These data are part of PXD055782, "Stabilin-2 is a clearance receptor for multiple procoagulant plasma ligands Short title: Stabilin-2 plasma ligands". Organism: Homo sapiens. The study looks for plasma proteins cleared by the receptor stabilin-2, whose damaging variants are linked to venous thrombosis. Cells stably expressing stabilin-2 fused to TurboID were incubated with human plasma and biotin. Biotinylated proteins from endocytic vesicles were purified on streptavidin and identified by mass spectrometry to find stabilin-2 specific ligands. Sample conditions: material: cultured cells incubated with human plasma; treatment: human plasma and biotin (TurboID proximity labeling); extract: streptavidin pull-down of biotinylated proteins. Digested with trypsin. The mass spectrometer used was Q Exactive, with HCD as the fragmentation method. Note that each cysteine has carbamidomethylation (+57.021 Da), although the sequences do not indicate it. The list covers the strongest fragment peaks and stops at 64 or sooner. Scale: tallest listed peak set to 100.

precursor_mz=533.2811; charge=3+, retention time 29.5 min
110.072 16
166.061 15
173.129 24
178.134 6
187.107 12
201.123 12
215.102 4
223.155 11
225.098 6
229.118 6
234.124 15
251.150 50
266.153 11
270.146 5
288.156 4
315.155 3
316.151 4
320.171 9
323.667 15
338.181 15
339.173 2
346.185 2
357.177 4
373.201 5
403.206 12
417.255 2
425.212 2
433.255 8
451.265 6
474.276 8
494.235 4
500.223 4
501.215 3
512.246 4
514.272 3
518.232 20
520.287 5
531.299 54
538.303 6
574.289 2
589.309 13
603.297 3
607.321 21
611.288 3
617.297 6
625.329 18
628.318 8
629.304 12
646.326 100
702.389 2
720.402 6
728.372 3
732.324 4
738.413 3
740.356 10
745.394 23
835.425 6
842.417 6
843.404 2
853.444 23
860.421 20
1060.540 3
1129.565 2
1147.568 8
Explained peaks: 417.255 y3 +NRK | 474.276 y4 +G | 531.299 y5 +G | 266.153 y5++ | 646.326 y6 +N(deam) | 323.667 y6++ | 745.394 y7 +V | 373.201 y7++ | 860.421 y8 +D | 1060.540 y10 +SI | 1147.568 y11 +S | 574.289 y11++ | 251.150 b2 +LH | 338.181 b3 +S | 451.265 b4 +I | 538.303 b5 +S | 625.329 b6 +S | 738.413 b7 +I | 853.444 b8 +D | 514.272 y5-NH3 | 629.304 y6-NH3 | 315.155 y6-NH3++ | 728.372 y7-NH3 | 842.417 y8-H2O | 1129.565 y11-H2O | 320.171 b3-H2O | 433.255 b4-H2O | 520.287 b5-H2O | 607.321 b6-H2O | 720.402 b7-H2O | 835.425 b8-H2O | 223.155 a2 | 173.129 internal-SI-CO | 187.107 internal-DV-CO | 201.123 internal-SI | 215.102 internal-DV | 225.098 internal-HS | 229.118 internal-ID | 270.146 internal-SIS-H2O | 288.156 internal-SIS | 316.151 internal-SID | 425.212 internal-HSIS | 110.072 immonium H
Proposed sequence: LHSISSIDVN(deam)GGNRK
Confidence: 99%
Other candidates: none close
Molecular formula: C66H112N22O24; Bonds covered: 11 of 14; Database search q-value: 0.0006; Source protein: Low-density lipoprotein receptor (LDLR, P01130); Residues: 582-596; Observed mass: 1596.821 Da